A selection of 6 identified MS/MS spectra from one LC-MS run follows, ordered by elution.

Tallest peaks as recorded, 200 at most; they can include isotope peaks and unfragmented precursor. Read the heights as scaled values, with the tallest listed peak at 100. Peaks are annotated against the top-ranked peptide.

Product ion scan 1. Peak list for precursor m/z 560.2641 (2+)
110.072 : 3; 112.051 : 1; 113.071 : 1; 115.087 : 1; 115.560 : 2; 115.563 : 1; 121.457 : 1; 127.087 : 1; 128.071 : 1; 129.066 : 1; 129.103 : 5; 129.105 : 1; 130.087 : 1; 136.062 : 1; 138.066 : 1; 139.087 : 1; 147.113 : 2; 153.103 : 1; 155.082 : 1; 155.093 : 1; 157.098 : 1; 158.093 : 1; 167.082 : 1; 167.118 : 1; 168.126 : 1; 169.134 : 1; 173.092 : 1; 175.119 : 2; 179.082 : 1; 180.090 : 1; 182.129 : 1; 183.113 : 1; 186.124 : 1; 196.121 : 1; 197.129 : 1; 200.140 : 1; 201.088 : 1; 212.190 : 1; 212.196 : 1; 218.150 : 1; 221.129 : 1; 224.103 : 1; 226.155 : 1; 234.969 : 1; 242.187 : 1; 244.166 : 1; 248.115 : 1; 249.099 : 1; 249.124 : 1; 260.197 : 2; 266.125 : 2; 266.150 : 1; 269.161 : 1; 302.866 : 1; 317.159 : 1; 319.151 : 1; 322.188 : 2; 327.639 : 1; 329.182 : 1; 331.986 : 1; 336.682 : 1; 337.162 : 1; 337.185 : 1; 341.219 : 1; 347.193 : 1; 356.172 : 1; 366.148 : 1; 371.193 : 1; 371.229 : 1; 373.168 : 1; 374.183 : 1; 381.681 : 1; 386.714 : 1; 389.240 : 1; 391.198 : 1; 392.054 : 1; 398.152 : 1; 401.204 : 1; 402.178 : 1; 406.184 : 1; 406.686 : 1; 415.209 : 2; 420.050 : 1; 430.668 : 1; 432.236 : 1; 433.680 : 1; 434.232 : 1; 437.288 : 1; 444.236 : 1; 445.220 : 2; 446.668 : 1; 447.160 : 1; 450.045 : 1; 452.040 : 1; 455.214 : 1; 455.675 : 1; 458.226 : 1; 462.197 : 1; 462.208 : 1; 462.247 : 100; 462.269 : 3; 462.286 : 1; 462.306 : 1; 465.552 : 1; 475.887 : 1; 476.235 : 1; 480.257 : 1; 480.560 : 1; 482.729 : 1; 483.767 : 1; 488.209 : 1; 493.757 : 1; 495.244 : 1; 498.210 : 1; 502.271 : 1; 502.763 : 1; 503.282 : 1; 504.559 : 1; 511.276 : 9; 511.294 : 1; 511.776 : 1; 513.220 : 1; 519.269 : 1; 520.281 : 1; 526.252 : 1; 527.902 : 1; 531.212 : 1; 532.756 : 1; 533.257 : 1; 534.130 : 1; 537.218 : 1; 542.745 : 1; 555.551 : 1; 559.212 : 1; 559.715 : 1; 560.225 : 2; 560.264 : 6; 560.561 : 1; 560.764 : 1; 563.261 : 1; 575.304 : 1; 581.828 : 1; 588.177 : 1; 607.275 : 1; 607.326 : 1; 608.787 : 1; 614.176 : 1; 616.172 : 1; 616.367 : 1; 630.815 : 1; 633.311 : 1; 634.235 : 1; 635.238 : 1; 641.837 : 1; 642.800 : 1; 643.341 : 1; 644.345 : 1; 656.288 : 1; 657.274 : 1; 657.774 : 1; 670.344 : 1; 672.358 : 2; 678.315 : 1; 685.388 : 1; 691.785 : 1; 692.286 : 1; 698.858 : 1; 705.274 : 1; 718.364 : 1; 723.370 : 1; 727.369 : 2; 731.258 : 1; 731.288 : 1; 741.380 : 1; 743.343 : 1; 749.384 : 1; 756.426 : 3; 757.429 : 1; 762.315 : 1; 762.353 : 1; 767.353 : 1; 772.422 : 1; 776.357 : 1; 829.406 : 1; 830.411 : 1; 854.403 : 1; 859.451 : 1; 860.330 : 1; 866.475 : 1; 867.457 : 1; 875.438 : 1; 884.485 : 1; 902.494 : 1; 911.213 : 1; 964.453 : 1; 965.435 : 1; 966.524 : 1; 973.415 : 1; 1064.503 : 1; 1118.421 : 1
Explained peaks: 110.072 is immonium H, 129.103 is y1-H2O, 130.087 is y1-NH3, 147.113 is y1, 242.187 is y2-H2O, 248.115 is b2-H2O, 249.099 is b2-NH3, 260.197 is y2, 266.125 is b2, 317.159 is b6-H3PO4++, 319.151 is b3-H2O, 337.162 is b3, 366.148 is b6++, 371.229 is y3-H2O, 381.681 is b7-H3PO4++, 389.240 is y3, 406.184 is b4-H3PO4, 430.668 is b7++, 482.729 is y8-H2O++, 503.282 is y4, 511.276 is parent-H3PO4++, 511.776 is parent-H3PO4++ iso1, 519.269 is b5-H3PO4, 560.264 is parent++, 560.764 is parent++ iso1, 616.367 is y5, 633.311 is b6-H3PO4, 685.388 is y6-H3PO4, 731.288 is b6, 756.426 is y7-H3PO4, 757.429 is y7-H3PO4 iso1, 762.353 is b7-H3PO4, 854.403 is y7, 860.330 is b7, 875.438 is b8-H3PO4, 884.485 is y8-H3PO4, 964.453 is y8-H2O, 965.435 is y8-NH3, 973.415 is b8
Suggested sequence: HQAS(+79.97)INELK
Probability correct: 90%
PTMs: phosphorylation on S4 | Monoisotopic mass: 1118.5121 Da | Protein match: Band 4.1-like protein 1 (EPB41L1, Q9H4G0) | Position in protein: 507-515

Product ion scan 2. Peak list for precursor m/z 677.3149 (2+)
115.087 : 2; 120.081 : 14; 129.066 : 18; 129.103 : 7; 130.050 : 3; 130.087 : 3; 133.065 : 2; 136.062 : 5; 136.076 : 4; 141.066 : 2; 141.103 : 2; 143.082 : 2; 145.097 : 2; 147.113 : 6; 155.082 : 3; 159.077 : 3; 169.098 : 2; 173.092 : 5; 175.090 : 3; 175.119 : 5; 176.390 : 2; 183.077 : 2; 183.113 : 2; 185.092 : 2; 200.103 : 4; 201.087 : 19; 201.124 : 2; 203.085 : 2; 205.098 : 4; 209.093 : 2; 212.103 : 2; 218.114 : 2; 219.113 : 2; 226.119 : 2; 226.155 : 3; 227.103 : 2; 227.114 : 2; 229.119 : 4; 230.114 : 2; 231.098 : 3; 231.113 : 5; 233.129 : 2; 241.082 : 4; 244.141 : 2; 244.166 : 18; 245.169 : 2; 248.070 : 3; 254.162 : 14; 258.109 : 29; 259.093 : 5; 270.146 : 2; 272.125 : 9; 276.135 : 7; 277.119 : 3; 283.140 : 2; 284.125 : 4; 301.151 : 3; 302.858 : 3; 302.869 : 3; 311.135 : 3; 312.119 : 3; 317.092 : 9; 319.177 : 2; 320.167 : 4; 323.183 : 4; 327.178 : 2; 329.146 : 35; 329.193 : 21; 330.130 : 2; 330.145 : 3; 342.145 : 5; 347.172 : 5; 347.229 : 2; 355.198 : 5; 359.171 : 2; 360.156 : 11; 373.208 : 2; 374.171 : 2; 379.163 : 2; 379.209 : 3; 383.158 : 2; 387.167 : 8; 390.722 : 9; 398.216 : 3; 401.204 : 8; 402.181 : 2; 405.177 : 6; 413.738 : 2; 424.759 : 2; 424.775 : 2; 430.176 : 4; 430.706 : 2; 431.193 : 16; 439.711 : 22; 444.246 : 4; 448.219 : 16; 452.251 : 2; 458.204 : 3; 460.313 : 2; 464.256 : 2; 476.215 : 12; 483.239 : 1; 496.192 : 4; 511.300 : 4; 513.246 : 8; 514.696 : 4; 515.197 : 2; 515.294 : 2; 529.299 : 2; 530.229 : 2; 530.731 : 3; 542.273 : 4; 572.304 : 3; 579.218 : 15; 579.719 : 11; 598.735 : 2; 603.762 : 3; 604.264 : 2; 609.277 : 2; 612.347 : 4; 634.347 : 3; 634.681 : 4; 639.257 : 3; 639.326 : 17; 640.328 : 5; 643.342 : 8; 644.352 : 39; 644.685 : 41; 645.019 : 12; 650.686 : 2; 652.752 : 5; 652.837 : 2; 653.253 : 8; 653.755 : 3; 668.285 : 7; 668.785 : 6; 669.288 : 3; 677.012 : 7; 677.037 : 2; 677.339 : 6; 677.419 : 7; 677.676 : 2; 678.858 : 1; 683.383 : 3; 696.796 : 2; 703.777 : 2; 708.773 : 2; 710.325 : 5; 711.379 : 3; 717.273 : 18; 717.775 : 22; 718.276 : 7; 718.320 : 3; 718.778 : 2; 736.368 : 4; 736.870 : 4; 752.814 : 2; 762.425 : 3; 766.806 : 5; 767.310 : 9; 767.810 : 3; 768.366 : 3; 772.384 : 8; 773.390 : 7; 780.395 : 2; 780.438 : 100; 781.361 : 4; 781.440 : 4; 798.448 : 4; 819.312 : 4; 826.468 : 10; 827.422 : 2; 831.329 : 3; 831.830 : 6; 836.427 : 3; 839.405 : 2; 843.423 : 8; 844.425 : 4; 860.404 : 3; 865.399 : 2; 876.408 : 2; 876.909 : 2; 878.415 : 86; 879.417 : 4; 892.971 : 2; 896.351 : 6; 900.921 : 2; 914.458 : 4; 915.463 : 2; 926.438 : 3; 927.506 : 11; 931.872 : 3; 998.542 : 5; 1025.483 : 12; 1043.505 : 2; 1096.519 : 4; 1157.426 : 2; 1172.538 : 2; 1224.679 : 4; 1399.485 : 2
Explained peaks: 120.081 is immonium F, 129.066 is b2, 141.103 is PA-CO internal, 145.097 is AT-CO internal, 155.082 is PG internal, 169.098 is PA internal, 173.092 is AT internal, 175.119 is y1, 183.077 is AE-H2O internal, 201.087 is AE internal, 219.113 is AF internal, 230.114 is a3, 258.109 is b3, 270.146 is PAT internal, 272.125 is AEA internal, 301.151 is a4, 311.135 is b4-H2O, 329.146 is b4, 329.193 is y3, 390.722 is y8-H3PO4++, 398.216 is y4-H3PO4, 430.706 is y8-H2O++, 431.193 is y8-NH3++, 439.711 is y8++, 448.219 is a5, 458.204 is b5-H2O, 464.256 is y9-H3PO4++, 476.215 is b5, 496.192 is y4, 511.300 is y5-H3PO4, 513.246 is y9++, 609.277 is y5, 612.347 is y6-H3PO4, 683.383 is y7-H3PO4, 710.325 is y6, 780.438 is y8-H3PO4, 781.361 is y7, 781.440 is y8-H3PO4 iso1, 860.404 is y8-H2O, 878.415 is y8, 879.417 is y8 iso1, 927.506 is y9-H3PO4, 998.542 is y10-H3PO4, 1025.483 is y9, 1096.519 is y10
Suggested sequence: GAEAFPATLS(+79.97)PGR
Probability correct: 99%
PTMs: phosphorylation on S10 | Monoisotopic mass: 1352.6126 Da | Protein match: Serine/threonine-protein kinase LMTK1 (AATK, Q6ZMQ8) | Position in protein: 486-498

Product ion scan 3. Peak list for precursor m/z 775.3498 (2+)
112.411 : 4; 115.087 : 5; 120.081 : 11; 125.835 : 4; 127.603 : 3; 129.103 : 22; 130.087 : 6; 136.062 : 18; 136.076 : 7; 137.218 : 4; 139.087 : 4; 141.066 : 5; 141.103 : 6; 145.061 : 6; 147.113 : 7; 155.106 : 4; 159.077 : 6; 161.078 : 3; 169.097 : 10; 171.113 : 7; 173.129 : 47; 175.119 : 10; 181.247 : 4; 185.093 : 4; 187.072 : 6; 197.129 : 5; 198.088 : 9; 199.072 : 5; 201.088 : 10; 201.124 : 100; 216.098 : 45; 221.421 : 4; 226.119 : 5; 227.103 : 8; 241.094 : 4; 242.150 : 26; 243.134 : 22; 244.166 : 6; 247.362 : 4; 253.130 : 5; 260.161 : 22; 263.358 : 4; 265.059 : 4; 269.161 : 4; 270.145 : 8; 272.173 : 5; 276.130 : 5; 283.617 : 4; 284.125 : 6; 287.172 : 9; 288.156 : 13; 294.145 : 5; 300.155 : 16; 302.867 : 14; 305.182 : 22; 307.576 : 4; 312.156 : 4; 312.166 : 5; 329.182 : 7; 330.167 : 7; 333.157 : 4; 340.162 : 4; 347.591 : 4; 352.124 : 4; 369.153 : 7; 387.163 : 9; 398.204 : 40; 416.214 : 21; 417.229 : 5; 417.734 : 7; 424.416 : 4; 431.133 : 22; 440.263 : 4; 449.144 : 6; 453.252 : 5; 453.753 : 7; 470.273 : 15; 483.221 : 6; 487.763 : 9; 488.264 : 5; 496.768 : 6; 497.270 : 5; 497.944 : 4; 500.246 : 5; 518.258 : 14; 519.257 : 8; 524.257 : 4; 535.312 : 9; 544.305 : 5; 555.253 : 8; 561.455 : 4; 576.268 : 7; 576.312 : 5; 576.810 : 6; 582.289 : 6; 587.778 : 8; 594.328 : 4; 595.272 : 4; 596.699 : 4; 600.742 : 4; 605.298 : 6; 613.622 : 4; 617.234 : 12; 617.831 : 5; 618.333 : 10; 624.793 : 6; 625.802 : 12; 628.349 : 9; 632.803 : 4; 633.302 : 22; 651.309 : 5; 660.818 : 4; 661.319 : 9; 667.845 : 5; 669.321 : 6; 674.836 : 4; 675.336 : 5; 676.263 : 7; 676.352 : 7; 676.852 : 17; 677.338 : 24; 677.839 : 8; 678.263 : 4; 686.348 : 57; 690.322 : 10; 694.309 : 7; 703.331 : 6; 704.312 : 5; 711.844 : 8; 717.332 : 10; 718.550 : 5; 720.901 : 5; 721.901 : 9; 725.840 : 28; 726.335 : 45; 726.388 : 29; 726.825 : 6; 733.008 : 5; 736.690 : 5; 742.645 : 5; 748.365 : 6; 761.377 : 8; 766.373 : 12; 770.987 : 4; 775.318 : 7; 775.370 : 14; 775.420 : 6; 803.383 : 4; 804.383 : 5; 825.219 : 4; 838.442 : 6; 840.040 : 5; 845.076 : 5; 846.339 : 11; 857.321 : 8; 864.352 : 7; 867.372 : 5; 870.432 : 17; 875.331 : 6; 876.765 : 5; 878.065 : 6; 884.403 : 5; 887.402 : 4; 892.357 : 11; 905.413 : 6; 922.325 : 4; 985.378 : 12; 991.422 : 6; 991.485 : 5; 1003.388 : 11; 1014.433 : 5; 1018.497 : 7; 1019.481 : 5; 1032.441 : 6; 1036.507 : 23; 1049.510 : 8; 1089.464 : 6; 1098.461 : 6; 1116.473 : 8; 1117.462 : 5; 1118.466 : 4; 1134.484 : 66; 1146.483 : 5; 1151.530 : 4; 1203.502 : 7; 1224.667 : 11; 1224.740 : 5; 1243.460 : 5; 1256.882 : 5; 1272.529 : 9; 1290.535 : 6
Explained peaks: 173.129 is a2, 201.124 is b2, 226.119 is PAG internal, 242.150 is y2-H2O, 243.134 is y2-NH3, 260.161 is y2, 270.145 is b3-H2O, 288.156 is b3, 329.182 is y3-H2O, 330.167 is y3-NH3, 340.162 is PAGGG internal, 398.204 is b4-H2O, 416.214 is b4, 449.144 is PS(+79.97)PS internal, 500.246 is y6-H2O, 518.258 is y6, 519.257 is y6 iso1, 582.289 is b6-H3PO4, 617.234 is PS(+79.97)PSPA internal, 669.321 is y8-NH3, 686.348 is y8, 766.373 is b8-H3PO4, 846.339 is b8-H2O, 864.352 is b8, 870.432 is y10, 991.485 is b11-H3PO4, 1014.433 is b10-H2O, 1032.441 is b10, 1036.507 is y12-H3PO4, 1089.464 is b11, 1116.473 is y12-H2O, 1117.462 is y12-NH3, 1118.466 is y12-NH3 iso1, 1134.484 is y12, 1146.483 is b12, 1203.502 is b13, 1272.529 is b14-H2O, 1290.535 is b14
Suggested sequence: SLSQPS(+79.97)PSPAGGGSQL
Probability correct: 98%
PTMs: phosphorylation on S6 | Monoisotopic mass: 1548.6821 Da | Protein match: Syntaphilin (SNPH, O15079) | Position in protein: 479-494

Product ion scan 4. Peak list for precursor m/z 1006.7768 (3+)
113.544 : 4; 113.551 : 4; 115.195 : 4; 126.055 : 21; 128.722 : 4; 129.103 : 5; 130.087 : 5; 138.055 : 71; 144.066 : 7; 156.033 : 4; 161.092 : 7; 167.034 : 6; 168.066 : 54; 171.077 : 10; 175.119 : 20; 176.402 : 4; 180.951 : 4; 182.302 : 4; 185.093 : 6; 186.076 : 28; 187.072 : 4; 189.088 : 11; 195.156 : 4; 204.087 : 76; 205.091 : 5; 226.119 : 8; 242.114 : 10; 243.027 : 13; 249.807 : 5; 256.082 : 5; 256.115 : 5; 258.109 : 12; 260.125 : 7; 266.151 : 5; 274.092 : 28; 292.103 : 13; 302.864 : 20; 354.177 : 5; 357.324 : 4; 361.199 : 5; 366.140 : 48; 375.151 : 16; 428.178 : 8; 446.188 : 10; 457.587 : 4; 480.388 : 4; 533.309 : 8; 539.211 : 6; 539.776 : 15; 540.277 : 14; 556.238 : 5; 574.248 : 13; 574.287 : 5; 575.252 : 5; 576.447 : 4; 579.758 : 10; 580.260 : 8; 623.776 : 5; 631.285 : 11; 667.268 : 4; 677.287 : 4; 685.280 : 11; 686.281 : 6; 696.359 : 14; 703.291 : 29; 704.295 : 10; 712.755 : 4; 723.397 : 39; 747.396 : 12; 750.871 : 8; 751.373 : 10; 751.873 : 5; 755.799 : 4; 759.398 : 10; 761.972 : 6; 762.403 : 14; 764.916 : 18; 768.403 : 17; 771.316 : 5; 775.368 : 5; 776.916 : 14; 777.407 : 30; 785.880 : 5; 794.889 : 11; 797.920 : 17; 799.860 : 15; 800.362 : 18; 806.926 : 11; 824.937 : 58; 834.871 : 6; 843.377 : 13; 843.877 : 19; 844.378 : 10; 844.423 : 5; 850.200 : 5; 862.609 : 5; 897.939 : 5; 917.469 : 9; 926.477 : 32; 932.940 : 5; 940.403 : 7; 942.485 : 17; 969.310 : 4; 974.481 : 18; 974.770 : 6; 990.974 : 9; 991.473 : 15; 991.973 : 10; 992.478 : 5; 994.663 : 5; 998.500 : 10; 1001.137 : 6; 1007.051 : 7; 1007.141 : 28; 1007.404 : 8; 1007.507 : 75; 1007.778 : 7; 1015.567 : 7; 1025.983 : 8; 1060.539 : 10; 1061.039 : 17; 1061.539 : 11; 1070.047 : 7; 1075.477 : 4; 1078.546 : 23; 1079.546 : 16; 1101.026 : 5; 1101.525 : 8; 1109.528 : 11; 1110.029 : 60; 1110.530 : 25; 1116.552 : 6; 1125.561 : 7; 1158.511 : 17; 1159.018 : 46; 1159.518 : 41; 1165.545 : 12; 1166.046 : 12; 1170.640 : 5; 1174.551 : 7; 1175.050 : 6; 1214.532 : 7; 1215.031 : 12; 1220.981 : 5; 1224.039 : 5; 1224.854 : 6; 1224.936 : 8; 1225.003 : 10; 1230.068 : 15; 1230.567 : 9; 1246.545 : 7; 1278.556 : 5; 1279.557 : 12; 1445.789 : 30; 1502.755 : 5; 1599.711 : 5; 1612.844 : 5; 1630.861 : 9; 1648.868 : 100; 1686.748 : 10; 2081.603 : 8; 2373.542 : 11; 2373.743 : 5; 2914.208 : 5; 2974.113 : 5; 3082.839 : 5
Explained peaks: 161.092 is a2, 171.077 is b2-H2O, 175.119 is y1, 189.088 is b2, 242.114 is b3-H2O, 260.125 is b3, 361.199 is y2, 375.151 is b4, 428.178 is b5-H2O, 446.188 is b5, 539.776 is y9++, 540.277 is y9++ iso1, 556.238 is b6-H2O, 574.248 is b6, 574.287 is y10-H3PO4++, 575.252 is b6 iso1, 685.280 is b7-H2O, 686.281 is b7-H2O iso1, 696.359 is y5, 703.291 is b7, 704.295 is b7 iso1, 750.871 is y13-H3PO4++, 751.373 is y13-H3PO4++ iso1, 751.873 is y13-H3PO4++ iso2, 799.860 is y13++, 800.362 is y13++ iso1, 834.871 is y14-NH3++, 843.377 is y14++, 843.877 is y14++ iso1, 844.378 is y14++ iso2, 940.403 is b10-H3PO4, 990.974 is y17++, 991.473 is y17++ iso1, 991.973 is y17++ iso2, 992.478 is y17++ iso3, 1060.539 is y9-H2O, 1061.539 is y9-H2O iso1, 1078.546 is y9, 1079.546 is y9 iso1, 1109.528 is y20-H3PO4++, 1158.511 is y20++, 1159.018 is y20++ iso1, 1159.518 is y20++ iso2, 1214.532 is y21-NH3++, 1215.031 is y21-NH3++ iso1, 1278.556 is y22-NH3++
Suggested sequence: TSADAQEPAS(+79.97)PVVSPQQS(+79.97)PPTSPHTWR
Probability correct: 95%
PTMs: phosphorylation on S10 and phosphorylation on S18 | Monoisotopic mass: 3017.2958 Da | Protein match: RalBP1-associated Eps domain-containing protein 1 (REPS1, Q96D71) | Position in protein: 153-179

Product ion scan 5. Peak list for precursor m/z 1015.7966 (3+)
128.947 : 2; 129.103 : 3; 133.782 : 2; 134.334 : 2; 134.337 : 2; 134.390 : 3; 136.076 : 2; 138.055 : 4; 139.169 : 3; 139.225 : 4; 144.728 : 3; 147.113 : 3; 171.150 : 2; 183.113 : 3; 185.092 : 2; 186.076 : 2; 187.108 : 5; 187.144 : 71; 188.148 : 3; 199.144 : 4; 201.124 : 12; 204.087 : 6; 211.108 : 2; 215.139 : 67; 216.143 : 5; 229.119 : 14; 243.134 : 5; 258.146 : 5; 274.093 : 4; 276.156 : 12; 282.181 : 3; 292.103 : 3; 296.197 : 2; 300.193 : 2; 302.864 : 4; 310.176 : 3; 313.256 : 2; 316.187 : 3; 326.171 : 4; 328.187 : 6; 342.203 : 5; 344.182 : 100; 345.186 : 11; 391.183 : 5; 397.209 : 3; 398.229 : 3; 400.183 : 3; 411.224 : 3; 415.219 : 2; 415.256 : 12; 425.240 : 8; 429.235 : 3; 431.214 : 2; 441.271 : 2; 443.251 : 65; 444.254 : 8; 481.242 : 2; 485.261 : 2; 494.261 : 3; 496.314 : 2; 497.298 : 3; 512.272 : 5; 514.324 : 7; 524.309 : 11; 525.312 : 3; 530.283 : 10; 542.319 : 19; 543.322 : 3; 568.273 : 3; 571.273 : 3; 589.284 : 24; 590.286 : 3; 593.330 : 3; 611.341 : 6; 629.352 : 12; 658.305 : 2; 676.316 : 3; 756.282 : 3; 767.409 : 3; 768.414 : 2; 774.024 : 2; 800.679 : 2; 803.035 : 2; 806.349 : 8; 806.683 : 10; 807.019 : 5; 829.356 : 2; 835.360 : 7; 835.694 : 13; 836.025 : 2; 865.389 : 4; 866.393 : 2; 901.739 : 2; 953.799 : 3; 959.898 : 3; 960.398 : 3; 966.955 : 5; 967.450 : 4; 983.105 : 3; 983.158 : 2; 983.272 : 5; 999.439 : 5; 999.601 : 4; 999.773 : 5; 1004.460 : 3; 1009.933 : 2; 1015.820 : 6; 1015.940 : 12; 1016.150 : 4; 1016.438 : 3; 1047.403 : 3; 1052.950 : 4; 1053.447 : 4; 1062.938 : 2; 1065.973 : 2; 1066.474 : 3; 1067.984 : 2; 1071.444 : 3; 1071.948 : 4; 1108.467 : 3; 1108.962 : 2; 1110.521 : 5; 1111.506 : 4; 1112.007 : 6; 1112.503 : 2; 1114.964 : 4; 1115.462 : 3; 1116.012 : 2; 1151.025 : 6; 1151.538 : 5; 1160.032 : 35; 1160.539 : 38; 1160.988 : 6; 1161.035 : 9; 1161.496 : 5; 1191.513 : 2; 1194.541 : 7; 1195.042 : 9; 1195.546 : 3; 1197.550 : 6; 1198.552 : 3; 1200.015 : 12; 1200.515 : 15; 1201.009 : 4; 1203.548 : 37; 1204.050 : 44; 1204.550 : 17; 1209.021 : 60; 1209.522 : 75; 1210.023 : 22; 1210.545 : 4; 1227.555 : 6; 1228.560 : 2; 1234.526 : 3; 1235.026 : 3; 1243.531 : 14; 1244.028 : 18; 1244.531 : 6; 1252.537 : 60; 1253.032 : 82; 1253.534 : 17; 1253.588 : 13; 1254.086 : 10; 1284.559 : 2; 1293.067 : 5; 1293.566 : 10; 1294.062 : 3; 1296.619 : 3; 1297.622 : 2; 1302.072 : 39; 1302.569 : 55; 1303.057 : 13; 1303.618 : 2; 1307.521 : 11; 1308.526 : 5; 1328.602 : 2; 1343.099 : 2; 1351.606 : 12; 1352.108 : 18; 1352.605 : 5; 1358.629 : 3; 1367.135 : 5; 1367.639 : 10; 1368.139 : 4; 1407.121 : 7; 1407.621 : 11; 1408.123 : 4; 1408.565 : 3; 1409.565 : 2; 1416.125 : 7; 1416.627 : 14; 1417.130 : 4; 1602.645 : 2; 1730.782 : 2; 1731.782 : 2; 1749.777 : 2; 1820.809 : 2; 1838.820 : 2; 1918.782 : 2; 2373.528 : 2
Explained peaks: 129.103 is y1-H2O, 136.076 is immonium Y, 147.113 is y1, 171.150 is VV-CO internal, 183.113 is VT-H2O internal, 185.092 is SP internal, 187.108 is VS internal, 187.144 is a2, 188.148 is a2 iso1, 199.144 is VV internal, 201.124 is VT internal, 211.108 is EV-H2O internal, 215.139 is b2, 216.143 is b2 iso1, 229.119 is EV internal, 243.134 is LE internal, 258.146 is y2-H2O, 276.156 is y2, 310.176 is EVV-H2O internal, 316.187 is a3, 326.171 is b3-H2O, 328.187 is EVV internal, 342.203 is LEV internal, 344.182 is b3, 345.186 is b3 iso1, 391.183 is y3, 400.183 is SPSQ internal, 415.219 is EVVS internal, 415.256 is a4, 425.240 is b4-H2O, 441.271 is LEVV internal, 443.251 is b4, 444.254 is b4 iso1, 514.324 is a5, 524.309 is b5-H2O, 525.312 is b5-H2O iso1, 542.319 is b5, 543.322 is b5 iso1, 571.273 is y5-H2O, 589.284 is y5, 590.286 is y5 iso1, 611.341 is b6-H2O, 629.352 is b6, 658.305 is y6-H3PO4, 756.282 is y6, 959.898 is y17++, 960.398 is y17++ iso1, 1047.403 is y8, 1052.950 is y19++, 1053.447 is y19++ iso1, 1067.984 is y20-H3PO4++, 1108.467 is y20-NH3++, 1108.962 is y20-NH3++ iso1, 1111.506 is y21-H3PO4++, 1112.007 is y21-H3PO4++ iso1, 1112.503 is y21-H3PO4++ iso2, 1160.032 is y22-H3PO4++, 1160.539 is y22-H3PO4++ iso1, 1161.035 is y22-H3PO4++ iso2, 1200.015 is y22-H2O++, 1200.515 is y22-H2O++ iso1, 1201.009 is y22-H2O++ iso2, 1203.548 is y23-H3PO4++, 1204.050 is y23-H3PO4++ iso1, 1204.550 is y23-H3PO4++ iso2, 1209.021 is y22++, 1209.522 is y22++ iso1, 1210.023 is y22++ iso2, 1243.531 is y23-H2O++, 1244.028 is y23-H2O++ iso1, 1244.531 is y23-H2O++ iso2, 1252.537 is y23++, 1253.032 is y23++ iso1, 1253.534 is y23++ iso2, 1293.067 is y24-H2O++, 1293.566 is y24-NH3++, 1294.062 is y24-NH3++ iso1, 1302.072 is y24++, 1302.569 is y24++ iso1, 1307.521 is y10, 1308.526 is y10 iso1, 1343.099 is y25-NH3++, 1351.606 is y25++, 1352.108 is y25++ iso1, 1352.605 is y25++ iso2, 1367.135 is y26-H3PO4++, 1367.639 is y26-H3PO4++ iso1, 1368.139 is y26-H3PO4++ iso2, 1407.121 is y26-H2O++, 1407.621 is y26-H2O++ iso1, 1408.123 is y26-H2O++ iso2, 1408.565 is y11, 1409.565 is y11 iso1, 1416.125 is y26++, 1416.627 is y26++ iso1, 1417.130 is y26++ iso2, 1602.645 is y13, 1820.809 is y17-H3PO4, 1918.782 is y17
Suggested sequence: TLEVVSPSQSVTGSAGHTPYYQS(+79.97)PTDEK
Probability correct: 95%
PTMs: phosphorylation on S23 | Monoisotopic mass: 3044.3652 Da | Protein match: Microtubule-associated protein 1B (MAP1B, P46821) | Position in protein: 1317-1344

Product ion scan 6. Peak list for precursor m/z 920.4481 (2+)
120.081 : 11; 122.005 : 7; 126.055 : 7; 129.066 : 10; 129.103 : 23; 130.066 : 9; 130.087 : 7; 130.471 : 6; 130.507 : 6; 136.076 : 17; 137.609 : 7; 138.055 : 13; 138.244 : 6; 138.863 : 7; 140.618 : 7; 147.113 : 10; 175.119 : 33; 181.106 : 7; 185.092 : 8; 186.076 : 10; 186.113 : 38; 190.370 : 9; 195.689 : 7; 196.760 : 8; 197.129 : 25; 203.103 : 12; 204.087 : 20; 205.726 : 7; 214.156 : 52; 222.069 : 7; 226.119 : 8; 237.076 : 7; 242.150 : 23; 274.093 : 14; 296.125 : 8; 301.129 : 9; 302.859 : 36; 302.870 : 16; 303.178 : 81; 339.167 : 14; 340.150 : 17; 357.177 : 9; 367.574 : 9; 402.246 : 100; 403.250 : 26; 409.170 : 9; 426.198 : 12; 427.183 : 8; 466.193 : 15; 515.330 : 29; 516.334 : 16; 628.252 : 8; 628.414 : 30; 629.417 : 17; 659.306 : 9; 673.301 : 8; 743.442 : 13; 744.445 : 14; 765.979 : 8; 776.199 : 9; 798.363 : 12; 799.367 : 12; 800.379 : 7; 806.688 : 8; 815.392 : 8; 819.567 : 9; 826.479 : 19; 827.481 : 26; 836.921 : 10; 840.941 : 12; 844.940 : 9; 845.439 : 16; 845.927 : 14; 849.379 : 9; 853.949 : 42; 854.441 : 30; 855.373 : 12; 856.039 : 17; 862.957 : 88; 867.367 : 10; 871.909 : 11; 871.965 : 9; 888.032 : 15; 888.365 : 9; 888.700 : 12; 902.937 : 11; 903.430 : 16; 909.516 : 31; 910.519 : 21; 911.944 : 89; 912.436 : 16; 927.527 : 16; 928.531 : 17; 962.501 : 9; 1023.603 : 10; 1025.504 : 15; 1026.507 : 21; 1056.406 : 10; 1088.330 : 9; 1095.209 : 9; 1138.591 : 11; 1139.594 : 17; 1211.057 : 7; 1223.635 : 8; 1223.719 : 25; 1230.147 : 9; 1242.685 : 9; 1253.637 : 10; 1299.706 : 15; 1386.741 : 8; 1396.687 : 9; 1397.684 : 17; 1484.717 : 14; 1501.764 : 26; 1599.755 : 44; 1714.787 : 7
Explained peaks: 175.119 is y1, 214.156 is a2, 242.150 is b2, 303.178 is y2, 339.167 is b3-H2O, 340.150 is b3-NH3, 357.177 is b3, 402.246 is y3, 403.250 is y3 iso1, 426.198 is b4-H2O, 427.183 is b4-NH3, 515.330 is y4, 516.334 is y4 iso1, 628.414 is y5, 629.417 is y5 iso1, 743.442 is y6, 798.363 is b8-NH3, 799.367 is b8-NH3 iso1, 815.392 is b8, 826.479 is y7-H3PO4, 927.527 is y8-H3PO4, 928.531 is y8-H3PO4 iso1, 1025.504 is y8, 1138.591 is y9, 1396.687 is y12
Suggested sequence: QIDSGSNLTT(+79.97)DLIVQR
Probability correct: 90%
Alternative assignments: QIDSGSNLT(+79.97)TDLIVQR 10%
PTMs: phosphorylation on T10 | Monoisotopic mass: 1838.8775 Da | Protein match: Ethanolamine-phosphate cytidylyltransferase (PCYT2, Q99447) | Position in protein: 333-348

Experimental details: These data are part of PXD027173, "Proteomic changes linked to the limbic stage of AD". The sample was taken from Homo sapiens. Digestion protease: trypsin. Precursors were fragmented using HCD; instrument: Q Exactive HF.